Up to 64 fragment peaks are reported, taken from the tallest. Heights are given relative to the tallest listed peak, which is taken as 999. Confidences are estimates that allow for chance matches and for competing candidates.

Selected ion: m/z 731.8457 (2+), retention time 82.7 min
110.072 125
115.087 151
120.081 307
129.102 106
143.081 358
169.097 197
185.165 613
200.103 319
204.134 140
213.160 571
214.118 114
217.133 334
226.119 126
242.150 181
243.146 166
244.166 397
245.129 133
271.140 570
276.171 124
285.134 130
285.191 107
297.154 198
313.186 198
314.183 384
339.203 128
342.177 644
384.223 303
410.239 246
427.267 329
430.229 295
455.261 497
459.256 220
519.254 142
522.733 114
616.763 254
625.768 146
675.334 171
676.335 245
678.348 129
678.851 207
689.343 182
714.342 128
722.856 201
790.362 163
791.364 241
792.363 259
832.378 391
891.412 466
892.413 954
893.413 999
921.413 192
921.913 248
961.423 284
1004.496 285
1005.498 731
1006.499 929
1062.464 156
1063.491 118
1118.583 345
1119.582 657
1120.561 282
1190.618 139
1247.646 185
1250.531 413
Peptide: LVMGTETPDEGSAR, 0.90
Modifications: none; Molecular formula: C59H99N17O24S; Precursor mass error: -0.1 ppm; Share of listed intensity explained: 17%; Backbone bonds with an ion: 5 of 13; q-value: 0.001; Precursor neutral mass: 1461.677 Da; Order not shown by the fragments: L1-V2, M3-G4, T7-D9, E10-R14
Peaks accounted for: 185.165 (a2), 213.160 (b2), 519.254 (y5), 522.733 (y10-H2O++), 616.763 (y12-H2O++), 625.768 (y12++), 714.342 (b7-H2O), 832.378 (y8), 961.423 (y9), 1062.464 (y10), 1250.531 (y12)

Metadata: Proteolytic enzyme: trypsin. Spectra from Q Exactive, fragmentation method HCD.